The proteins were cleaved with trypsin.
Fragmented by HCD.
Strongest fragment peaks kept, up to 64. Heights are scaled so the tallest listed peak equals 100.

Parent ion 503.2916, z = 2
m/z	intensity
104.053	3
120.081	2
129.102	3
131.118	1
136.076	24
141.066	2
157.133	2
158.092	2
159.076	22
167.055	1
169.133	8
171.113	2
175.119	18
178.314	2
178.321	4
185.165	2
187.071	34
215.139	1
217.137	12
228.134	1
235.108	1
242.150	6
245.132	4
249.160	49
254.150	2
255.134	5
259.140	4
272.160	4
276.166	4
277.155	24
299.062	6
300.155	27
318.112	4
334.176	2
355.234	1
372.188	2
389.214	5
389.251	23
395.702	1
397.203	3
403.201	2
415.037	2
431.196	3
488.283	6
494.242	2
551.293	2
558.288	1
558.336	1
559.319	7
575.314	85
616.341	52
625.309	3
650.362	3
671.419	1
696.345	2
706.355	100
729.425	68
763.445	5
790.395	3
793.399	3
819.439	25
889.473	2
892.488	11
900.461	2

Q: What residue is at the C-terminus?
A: That is arginine (R).

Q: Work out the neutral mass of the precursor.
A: Taking the proton mass 1.00728 off the m/z and then multiplying by 2 gives 1004.569 Da.

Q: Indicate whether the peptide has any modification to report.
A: None to report.

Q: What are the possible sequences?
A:
1. LYLGAVVDR (confidence 99%)

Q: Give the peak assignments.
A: y1 175.119, y3 389.214, y4 488.283, y5 559.319, y6 616.341, y7 729.425, y8 892.488, b2 277.155, y1-NH3 158.092, y3-NH3 372.188, a2 249.160, int. LG 171.113, int. GAV 228.134, int. LGA 242.150, int. YLG 334.176, Y immonium 136.076